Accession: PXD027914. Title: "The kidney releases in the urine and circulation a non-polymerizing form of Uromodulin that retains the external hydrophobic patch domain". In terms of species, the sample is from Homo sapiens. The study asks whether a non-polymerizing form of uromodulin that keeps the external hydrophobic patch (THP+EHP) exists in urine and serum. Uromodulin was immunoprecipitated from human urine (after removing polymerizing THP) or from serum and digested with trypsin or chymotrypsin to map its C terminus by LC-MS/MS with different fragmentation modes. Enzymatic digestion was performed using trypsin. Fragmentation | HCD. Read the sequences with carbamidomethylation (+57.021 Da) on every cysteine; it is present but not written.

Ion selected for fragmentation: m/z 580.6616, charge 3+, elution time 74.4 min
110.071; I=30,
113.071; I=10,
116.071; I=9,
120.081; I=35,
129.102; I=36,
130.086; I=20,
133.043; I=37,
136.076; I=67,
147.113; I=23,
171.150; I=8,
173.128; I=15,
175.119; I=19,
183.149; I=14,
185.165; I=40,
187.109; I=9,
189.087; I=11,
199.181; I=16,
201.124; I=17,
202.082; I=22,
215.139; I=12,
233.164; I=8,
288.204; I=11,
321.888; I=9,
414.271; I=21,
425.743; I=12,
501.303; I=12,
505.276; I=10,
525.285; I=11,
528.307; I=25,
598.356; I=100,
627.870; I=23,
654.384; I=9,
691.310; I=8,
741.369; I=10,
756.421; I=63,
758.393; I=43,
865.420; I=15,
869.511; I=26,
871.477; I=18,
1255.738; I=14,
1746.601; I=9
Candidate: KTVGAALDILCPSGPIK (prob. 99%)
Modified residues: only the fixed ones
Calculated monoisotopic mass: 1738.9651 Da
Error: -1.2 ppm
Bond coverage: 7 of 16
Protein's organism: Homo sapiens
Termini: one end was not made by the enzyme
Residues the ladder does not order: K1-D8, G14-I16
Annotated peaks:
110.071; I=30 "unknown",
113.071; I=10 "unknown",
116.071; I=9 "unknown",
120.081; I=35 "unknown",
129.102; I=36 "y1-H2O+",
130.086; I=20 "y1-NH3+",
133.043; I=37 "immonium C(cam)",
136.076; I=67 "unknown",
147.113; I=23 "y1+",
171.150; I=8 "unknown",
173.128; I=15 "unknown",
175.119; I=19 "unknown",
183.149; I=14 "unknown",
185.165; I=40 "unknown",
187.109; I=9 "unknown",
189.087; I=11 "unknown",
199.181; I=16 "unknown",
201.124; I=17 "unknown",
202.082; I=22 "unknown",
215.139; I=12 "unknown",
233.164; I=8 "unknown",
288.204; I=11 "unknown",
321.888; I=9 "unknown",
414.271; I=21 "y4+",
425.743; I=12 "unknown",
501.303; I=12 "y5+",
505.276; I=10 "unknown",
525.285; I=11 "unknown",
528.307; I=25 "unknown",
598.356; I=100 "y6+",
627.870; I=23 "unknown",
654.384; I=9 "unknown",
691.310; I=8 "unknown",
741.369; I=10 "unknown",
756.421; I=63 "b8+",
758.393; I=43 "y7+",
865.420; I=15 "unknown",
869.511; I=26 "b9+",
871.477; I=18 "y8+",
1255.738; I=14 "unknown",
1746.601; I=9 "unknown"